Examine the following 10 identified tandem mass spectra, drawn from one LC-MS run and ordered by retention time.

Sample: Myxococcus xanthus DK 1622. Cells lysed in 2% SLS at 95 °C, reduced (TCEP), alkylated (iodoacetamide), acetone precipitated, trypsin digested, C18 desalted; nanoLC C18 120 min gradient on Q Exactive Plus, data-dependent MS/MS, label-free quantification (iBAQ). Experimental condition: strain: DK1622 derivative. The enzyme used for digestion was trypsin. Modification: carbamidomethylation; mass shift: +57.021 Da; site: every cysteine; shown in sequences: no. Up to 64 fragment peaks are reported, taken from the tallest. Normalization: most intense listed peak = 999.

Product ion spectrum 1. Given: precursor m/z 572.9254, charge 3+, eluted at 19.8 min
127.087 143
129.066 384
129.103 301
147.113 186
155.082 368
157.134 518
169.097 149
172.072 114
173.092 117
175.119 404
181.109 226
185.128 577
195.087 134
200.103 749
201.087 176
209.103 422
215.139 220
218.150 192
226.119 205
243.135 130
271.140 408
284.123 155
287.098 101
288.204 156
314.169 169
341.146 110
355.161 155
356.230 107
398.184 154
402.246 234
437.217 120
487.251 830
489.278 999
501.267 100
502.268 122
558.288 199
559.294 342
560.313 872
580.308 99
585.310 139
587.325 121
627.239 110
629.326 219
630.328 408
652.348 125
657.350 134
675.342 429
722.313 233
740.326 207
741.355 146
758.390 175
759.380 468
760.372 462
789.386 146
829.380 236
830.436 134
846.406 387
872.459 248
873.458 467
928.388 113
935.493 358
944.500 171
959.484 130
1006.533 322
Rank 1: IEGHTDSMGNDASNLR
Conf.: confident
Not ruled out: none found
Mods: none
Marked peaks: 175.119 y1 +R, 288.204 y2 +L, 402.246 y3 +N, 489.278 y4 +S, 560.313 y5 +A, 675.342 y6 +D, 789.386 y7 +N, 846.406 y8 +G, 243.135 b2 +IE, 437.217 b4 +GH, 740.326 b7 +TDS, 928.388 b9 +MG, 829.380 y8-NH3, 722.313 b7-H2O, 215.139 a2, 287.098 internal GND

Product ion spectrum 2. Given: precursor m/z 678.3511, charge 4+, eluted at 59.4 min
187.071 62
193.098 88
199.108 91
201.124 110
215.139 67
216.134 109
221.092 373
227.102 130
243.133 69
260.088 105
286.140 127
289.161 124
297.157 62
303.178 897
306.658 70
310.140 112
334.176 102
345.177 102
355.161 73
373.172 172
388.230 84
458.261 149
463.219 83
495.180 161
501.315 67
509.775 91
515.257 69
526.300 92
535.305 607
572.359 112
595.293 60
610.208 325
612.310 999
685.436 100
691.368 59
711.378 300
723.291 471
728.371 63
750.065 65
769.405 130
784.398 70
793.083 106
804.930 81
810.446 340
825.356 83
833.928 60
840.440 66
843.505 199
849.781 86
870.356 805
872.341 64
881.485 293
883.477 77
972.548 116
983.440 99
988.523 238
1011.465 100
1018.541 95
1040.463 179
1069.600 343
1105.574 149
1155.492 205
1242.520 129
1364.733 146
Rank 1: YGIEGSKPGAAAAGVYLSHAVVPPDQR
Conf.: probable
Not ruled out: none found
Mods: none
Marked peaks: 303.178 y2 +QR, 515.257 y4 +PD, 612.310 y5 +P, 306.658 y5²⁺, 711.378 y6 +V, 810.446 y7 +V, 881.485 y8 +A, 1018.541 y9 +H, 509.775 y9²⁺, 1105.574 y10 +S, 691.368 y12²⁺ +YL, 769.405 y14²⁺ +GV, 804.930 y15²⁺ +A, 840.440 y16²⁺ +A, 988.523 y20²⁺, 750.065 y23³⁺ +GSK, 793.083 y24³⁺ +E, 849.781 y26³⁺ +GI, 221.092 b2 +YG, 334.176 b3 +I, 463.219 b4 +E, 193.098 a2, 187.071 internal EG, 215.139 internal IE-CO, 216.134 internal SK, 243.133 internal IE, 297.157 internal PGAA, 310.140 internal PPD
Apparently also in the isolation window: LSDGLFLDCCR [z=2] - 201.124 b2, 373.172 b4, 495.180 y3, 610.208 y4, 723.291 y5, 870.356 y6, 983.440 y7, 1040.463 y8, 1155.492 y9, 1242.520 y10

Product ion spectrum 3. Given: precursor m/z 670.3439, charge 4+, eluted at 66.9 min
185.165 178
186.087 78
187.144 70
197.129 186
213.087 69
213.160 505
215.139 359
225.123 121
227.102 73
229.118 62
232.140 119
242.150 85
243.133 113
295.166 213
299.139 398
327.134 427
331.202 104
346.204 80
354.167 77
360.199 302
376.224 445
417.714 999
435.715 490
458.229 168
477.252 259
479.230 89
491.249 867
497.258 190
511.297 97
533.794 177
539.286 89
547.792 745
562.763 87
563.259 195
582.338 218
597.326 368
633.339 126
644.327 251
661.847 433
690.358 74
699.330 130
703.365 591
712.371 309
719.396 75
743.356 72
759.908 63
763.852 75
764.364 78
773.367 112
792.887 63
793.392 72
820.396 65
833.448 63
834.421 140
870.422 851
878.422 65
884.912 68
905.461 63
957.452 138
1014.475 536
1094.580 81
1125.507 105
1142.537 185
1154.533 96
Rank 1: RPLGSAHDFLVETLQGSPEFHQGR
Conf.: confident
Not ruled out: none found
Mods: none
Marked peaks: 232.140 y2 +GR, 360.199 y3 +Q, 497.258 y4 +H, 644.327 y5 +F, 773.367 y6 +E, 870.422 y7 +P, 435.715 y7²⁺, 957.452 y8 +S, 479.230 y8²⁺, 1014.475 y9 +G, 1142.537 y10 +Q, 743.356 y13²⁺ +ETL, 792.887 y14²⁺ +V, 511.297 b5, 582.338 b6 +A, 719.396 b7 +H, 834.421 b8 +D, 417.714 b8²⁺, 491.249 b9²⁺ +F, 1094.580 b10 +L, 547.792 b10²⁺, 597.326 b11²⁺ +V, 661.847 b12²⁺ +E, 712.371 b13²⁺ +T, 1125.507 y10-NH3, 562.763 y10-H2O²⁺, 563.259 y10-NH3²⁺, 703.365 b13-H2O²⁺, 759.908 b14-H2O²⁺, 185.165 internal LV-CO, 186.087 internal QG, 187.144 internal TL-CO, 197.129 internal TL-H2O, 213.160 internal LV, 215.139 internal TL, 227.102 internal PE, 229.118 internal VE, 242.150 internal LQ, 793.392 y14²⁺+i

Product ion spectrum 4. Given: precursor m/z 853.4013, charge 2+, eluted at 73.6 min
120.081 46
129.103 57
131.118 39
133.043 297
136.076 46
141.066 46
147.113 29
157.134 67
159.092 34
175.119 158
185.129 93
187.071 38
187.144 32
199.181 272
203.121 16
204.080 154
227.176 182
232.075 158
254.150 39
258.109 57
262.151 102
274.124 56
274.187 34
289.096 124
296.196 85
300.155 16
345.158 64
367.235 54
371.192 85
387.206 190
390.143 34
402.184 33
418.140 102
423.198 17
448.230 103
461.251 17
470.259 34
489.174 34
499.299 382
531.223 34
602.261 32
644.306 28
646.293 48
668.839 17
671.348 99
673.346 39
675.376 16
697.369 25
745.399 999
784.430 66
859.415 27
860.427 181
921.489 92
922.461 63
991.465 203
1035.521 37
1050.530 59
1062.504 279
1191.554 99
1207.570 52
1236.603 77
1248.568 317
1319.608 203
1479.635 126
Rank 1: ILCAGEAMDPSLWSR
Conf.: probable
Not ruled out: none found
Mods: only the fixed ones
Marked peaks: 175.119 y1 +R, 262.151 y2 +S, 448.230 y3 +W, 745.399 y6 +PSL, 860.427 y7 +D, 991.465 y8 +M, 1062.504 y9 +A, 1191.554 y10 +E, 1248.568 y11 +G, 1319.608 y12 +A, 1479.635 y13 +C, 227.176 b2 +IL, 387.206 b3 +C, 644.306 b6 +AGE, 199.181 a2, 187.071 internal GE, 204.080 internal CA-CO, 232.075 internal CA, 258.109 internal AGE, 274.124 internal LC, 289.096 internal CAG, 345.158 internal LCA, 402.184 internal LCAG, 418.140 internal CAGE, 133.043 imm(C(cam)), 159.092 imm(W)
Apparently also in the isolation window: ALADVWEHLGDPVQR [z=2] - 185.129 b2, 371.192 b4, 470.259 b5, 499.299 y4, 671.348 y6, 784.430 y7, 921.489 y8, 1035.521 b9, 1050.530 y9, 1207.570 b11

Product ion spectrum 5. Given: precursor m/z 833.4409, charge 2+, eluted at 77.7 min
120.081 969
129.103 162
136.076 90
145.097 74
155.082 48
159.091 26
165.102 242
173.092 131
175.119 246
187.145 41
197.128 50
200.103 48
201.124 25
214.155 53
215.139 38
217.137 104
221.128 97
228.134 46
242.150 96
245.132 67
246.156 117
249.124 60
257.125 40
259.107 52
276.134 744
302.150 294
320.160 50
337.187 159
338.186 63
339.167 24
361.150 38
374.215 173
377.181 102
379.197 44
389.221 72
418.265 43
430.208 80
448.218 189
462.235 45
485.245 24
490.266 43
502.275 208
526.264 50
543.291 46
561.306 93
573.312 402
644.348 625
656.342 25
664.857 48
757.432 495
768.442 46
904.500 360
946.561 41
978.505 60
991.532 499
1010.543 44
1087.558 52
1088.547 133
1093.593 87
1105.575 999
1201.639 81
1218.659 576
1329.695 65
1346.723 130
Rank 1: ATFQLNSFLAAQQAR
Conf.: confident
Not ruled out: none found
Mods: none
Marked peaks: 175.119 y1 +R, 246.156 y2 +A, 374.215 y3 +Q, 502.275 y4 +Q, 573.312 y5 +A, 644.348 y6 +A, 757.432 y7 +L, 904.500 y8 +F, 991.532 y9 +S, 1105.575 y10 +N, 1218.659 y11 +L, 1346.723 y12 +Q, 173.092 b2 +AT, 320.160 b3 +F, 448.218 b4 +Q, 561.306 b5 +L, 485.245 y4-NH3, 1087.558 y10-H2O, 1088.547 y10-NH3, 1201.639 y11-NH3, 1329.695 y12-NH3, 664.857 y12-H2O²⁺, 155.082 b2-H2O, 302.150 b3-H2O, 430.208 b4-H2O, 543.291 b5-H2O, 145.097 a2, 200.103 internal AQ, 214.155 internal QL-CO, 221.128 internal TF-CO, 228.134 internal LN, 242.150 internal QL, 249.124 internal TF, 257.125 internal QQ, 276.134 internal FQ, 377.181 internal TFQ, 389.221 internal FQL, 462.235 internal LNSF, 490.266 internal TFQL, 120.081 imm(F)

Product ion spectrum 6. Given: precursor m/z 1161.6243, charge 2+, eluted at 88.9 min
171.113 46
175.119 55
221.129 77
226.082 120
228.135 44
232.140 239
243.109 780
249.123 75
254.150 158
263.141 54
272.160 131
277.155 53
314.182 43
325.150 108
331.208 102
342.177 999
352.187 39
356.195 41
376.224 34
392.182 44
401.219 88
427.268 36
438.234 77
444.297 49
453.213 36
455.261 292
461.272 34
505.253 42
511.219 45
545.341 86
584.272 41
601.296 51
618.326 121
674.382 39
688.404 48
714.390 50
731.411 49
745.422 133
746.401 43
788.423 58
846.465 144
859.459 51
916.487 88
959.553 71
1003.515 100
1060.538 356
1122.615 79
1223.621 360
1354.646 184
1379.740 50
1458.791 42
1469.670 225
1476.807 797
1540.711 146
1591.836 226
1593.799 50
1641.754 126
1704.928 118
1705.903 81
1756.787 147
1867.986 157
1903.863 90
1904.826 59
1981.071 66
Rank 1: NQVIYLDPGVTYLTGGGIQSVK
Conf.: confident
Not ruled out: none found
Mods: none
Marked peaks: 461.272 y4, 688.404 y7 +GGI, 745.422 y8 +G, 846.465 y9 +T, 959.553 y10 +L, 1122.615 y11 +Y, 1476.807 y15, 1591.836 y16 +D, 1704.928 y17 +L, 1867.986 y18 +Y, 1981.071 y19 +I, 243.109 b2 +NQ, 342.177 b3 +V, 455.261 b4 +I, 618.326 b5 +Y, 731.411 b6 +L, 226.082 b2-NH3, 325.150 b3-NH3, 438.234 b4-NH3, 601.296 b5-NH3, 714.390 b6-NH3, 314.182 a3, 427.268 a4, 228.135 internal QV, 254.150 internal PGV, 277.155 internal IY, 356.195 internal GGIQ, 376.224 internal VIY, 392.182 internal YLD
Apparently also in the isolation window: GITFFDTADMYGSGANETLVGR [z=2] - 171.113 b2, 175.119 y1, 232.140 y2, 272.160 b3, 331.208 y3, 444.297 y4, 545.341 y5, 674.382 y6, 788.423 y7, 859.459 y8, 916.487 y9, 1003.515 y10, 1060.538 y11, 1354.646 y13, 1469.670 y14, 1540.711 y15, 1641.754 y16, 1756.787 y17, 1903.863 y18

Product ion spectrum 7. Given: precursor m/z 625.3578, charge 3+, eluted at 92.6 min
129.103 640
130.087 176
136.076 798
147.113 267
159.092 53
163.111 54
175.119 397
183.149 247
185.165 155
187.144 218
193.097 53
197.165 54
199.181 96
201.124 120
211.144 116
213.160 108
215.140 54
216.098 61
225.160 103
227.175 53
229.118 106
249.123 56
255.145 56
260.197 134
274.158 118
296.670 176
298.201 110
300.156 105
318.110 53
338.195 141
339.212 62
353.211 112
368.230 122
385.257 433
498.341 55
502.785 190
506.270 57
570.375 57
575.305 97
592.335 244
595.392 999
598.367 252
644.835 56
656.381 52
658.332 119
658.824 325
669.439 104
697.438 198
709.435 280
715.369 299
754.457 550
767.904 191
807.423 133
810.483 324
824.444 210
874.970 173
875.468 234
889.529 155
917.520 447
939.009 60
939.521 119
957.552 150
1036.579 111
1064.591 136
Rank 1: ARLSGLVGYFTNPLPLR
Conf.: confident
Not ruled out: none found
Mods: none
Marked peaks: 175.119 y1 +R, 385.257 y3 +PL, 498.341 y4 +L, 595.392 y5 +P, 298.201 y5²⁺, 709.435 y6 +N, 810.483 y7 +T, 957.552 y8 +F, 598.367 b6, 697.438 b7 +V, 754.457 b8 +G, 917.520 b9 +Y, 1064.591 b10 +F, 368.230 y3-NH3, 570.375 a6, 669.439 a7, 889.529 a9, 183.149 internal PL-CO, 185.165 internal LV-CO, 201.124 internal LS, 211.144 internal PL, 213.160 internal LV, 216.098 internal TN, 249.123 internal FT, 136.076 imm(Y)

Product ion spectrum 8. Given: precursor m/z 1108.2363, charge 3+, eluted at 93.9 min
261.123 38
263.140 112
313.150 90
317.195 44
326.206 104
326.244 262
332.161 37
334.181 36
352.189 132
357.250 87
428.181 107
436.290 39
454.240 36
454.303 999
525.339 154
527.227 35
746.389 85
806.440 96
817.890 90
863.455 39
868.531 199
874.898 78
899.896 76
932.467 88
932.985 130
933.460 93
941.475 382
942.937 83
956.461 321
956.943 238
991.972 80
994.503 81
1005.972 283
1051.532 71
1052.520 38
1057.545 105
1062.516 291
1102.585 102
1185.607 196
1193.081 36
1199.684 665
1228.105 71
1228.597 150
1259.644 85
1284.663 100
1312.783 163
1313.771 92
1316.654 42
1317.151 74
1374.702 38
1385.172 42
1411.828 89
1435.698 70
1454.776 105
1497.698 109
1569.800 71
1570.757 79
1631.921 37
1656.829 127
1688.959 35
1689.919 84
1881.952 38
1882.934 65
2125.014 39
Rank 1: VLLVEHDGMGPGYEHGGYVLPYAPFVAPPLK
Conf.: confident
Not ruled out: none found
Mods: none
Marked peaks: 357.250 y3 +PLK, 454.303 y4 +P, 525.339 y5 +A, 868.531 y8 +PFV, 1199.684 y11 +PYA, 1312.783 y12 +L, 1411.828 y13 +V, 1631.921 y15 +GY, 1688.959 y16 +G, 1316.654 y25²⁺, 1385.172 y26²⁺ +H, 326.244 b3 +VLL, 806.440 b7, 863.455 b8 +G, 994.503 b9 +M, 1051.532 b10 +G, 1497.698 b14, 817.890 b15²⁺ +H, 874.898 b17²⁺ +GG, 1005.972 b19²⁺ +YV, 1062.516 b20²⁺ +L, 1228.105 b23²⁺ +PYA, 436.290 y4-H2O, 261.123 internal PY, 263.140 internal YV, 332.161 internal PYA, 1228.597 b23²⁺+i, 1317.151 y25²⁺+i

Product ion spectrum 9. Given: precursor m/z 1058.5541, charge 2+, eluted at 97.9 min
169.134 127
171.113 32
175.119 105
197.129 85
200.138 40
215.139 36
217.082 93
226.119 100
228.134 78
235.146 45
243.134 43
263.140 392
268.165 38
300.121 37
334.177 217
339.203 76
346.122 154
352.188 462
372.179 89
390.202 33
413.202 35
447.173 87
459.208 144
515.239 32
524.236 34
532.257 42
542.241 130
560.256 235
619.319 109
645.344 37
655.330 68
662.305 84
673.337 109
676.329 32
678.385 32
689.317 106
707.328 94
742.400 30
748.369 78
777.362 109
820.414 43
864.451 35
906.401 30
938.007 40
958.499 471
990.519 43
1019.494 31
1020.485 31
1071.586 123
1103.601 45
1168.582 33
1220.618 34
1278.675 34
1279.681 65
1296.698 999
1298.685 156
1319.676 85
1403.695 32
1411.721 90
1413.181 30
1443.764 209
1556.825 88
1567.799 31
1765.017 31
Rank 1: ITSEELFPQLPLEQGTWK
Conf.: probable
Not ruled out: none found
Mods: none
Marked peaks: 619.319 y5, 748.369 y6 +E, 958.499 y8 +PL, 1071.586 y9 +L, 1296.698 y11 +PQ, 1443.764 y12 +F, 215.139 b2 +IT, 560.256 b5 +SEE, 673.337 b6 +L, 820.414 b7 +F, 1278.675 y11-H2O, 1279.681 y11-NH3, 197.129 b2-H2O, 413.202 b4-H2O, 542.241 b5-H2O, 655.330 b6-H2O, 645.344 a6, 217.082 internal SE, 226.119 internal PQ, 243.134 internal EL, 339.203 internal PQL, 346.122 internal SEE, 372.179 internal EEL, 390.202 internal ELF, 447.173 internal TSEE, 459.208 internal SEEL, 678.385 internal PQLPLE

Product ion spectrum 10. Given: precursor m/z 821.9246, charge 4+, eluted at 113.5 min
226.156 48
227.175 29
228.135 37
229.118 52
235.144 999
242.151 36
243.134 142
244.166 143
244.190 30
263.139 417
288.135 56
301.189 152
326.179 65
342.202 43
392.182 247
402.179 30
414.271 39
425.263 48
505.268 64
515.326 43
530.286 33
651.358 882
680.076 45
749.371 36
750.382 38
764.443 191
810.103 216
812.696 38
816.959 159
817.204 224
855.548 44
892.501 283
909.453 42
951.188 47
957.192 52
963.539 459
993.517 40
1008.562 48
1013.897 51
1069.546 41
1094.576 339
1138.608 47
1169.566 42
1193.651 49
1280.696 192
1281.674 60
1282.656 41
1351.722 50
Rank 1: YVELLSSESPKYYLNFASVMAQLPELHR
Conf.: probable
Not ruled out: none found
Mods: none
Marked peaks: 425.263 y3 +LHR, 651.358 y5 +PE, 326.179 y5²⁺, 764.443 y6 +L, 892.501 y7 +Q, 963.539 y8 +A, 1094.576 y9 +M, 1193.651 y10 +V, 1280.696 y11 +S, 1351.722 y12 +A, 263.139 b2 +YV, 392.182 b3 +E, 505.268 b4 +L, 235.144 a2, 226.156 internal PK, 227.175 internal LL, 228.135 internal LN, 229.118 internal VE, 242.151 internal QL, 243.134 internal EL, 342.202 internal VEL